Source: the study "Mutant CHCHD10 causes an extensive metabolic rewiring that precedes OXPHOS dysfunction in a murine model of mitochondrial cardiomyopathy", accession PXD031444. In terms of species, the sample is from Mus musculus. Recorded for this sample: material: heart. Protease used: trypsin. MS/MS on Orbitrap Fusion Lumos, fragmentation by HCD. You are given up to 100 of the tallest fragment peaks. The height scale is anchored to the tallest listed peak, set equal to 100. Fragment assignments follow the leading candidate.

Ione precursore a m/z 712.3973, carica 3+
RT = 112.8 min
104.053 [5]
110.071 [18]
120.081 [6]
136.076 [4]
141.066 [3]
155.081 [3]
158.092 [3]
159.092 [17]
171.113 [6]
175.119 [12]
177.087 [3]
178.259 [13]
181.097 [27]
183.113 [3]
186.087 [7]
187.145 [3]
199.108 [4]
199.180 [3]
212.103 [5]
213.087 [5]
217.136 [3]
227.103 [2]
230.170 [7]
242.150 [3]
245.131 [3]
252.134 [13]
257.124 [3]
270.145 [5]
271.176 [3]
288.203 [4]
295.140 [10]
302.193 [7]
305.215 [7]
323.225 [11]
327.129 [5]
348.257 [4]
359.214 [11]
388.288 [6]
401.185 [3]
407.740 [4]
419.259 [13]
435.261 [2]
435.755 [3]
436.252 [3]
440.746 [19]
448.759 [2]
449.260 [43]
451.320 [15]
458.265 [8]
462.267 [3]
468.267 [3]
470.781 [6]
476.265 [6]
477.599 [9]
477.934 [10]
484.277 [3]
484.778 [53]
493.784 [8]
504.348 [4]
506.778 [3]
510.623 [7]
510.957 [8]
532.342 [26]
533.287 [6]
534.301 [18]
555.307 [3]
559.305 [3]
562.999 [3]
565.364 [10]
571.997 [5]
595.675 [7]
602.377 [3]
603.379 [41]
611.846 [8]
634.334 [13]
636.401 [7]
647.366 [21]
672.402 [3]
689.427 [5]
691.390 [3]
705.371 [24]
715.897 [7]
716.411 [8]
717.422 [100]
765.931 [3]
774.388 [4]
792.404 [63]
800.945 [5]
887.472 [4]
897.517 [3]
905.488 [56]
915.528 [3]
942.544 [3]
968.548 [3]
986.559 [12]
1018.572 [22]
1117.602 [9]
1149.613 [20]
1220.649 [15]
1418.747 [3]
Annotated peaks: 104.053 [immonium M]; 158.092 [y1-NH3]; 171.113 [internal-PT-CO]; 175.119 [y1]; 181.097 [internal-PT-H2O]; 186.087 [internal-AN]; 199.108 [internal-PT]; 212.103 [internal-NP]; 217.136 [internal-ML-CO]; 245.131 [internal-ML]; 252.134 [internal-PTA-H2O]; 270.145 [internal-PTA]; 271.176 [y2-NH3]; 288.203 [y2]; 305.215 [tag ion]; 401.185 [internal-PTAM]; 419.259 [b1]; 504.348 [a2]; 532.342 [b2]; 533.287 [y4]; 603.379 [b3]; 634.334 [y5]; 689.427 [a4]; 705.371 [y6]; 717.422 [b4]; 774.388 [y7-H2O]; 792.404 [y7]; 887.472 [y8-H2O]; 897.517 [b6-H2O]; 905.488 [y8]; 915.528 [b6]; 968.548 [b7-H2O]; 986.559 [b7]; 1018.572 [y9]; 1117.602 [b8]; 1149.613 [y10]; 1220.649 [y11]; 1418.747 [y13]
Assignment: [TMTpro]-NIANPTAMLLSATNMLR
Reliability: secure, 99%
Not ruled out: none in contention
Mods: a TMTpro tag on the N-terminus
Chemical formula: C85[13C]7H160N24[15N]2O27S2
Calculated monoisotopic mass: 2134.1563 Da
Cleavages seen: 14 of 16
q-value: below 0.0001
Protein's organism: Mus musculus
Stretches of unproven order: P5-T6, N14-M15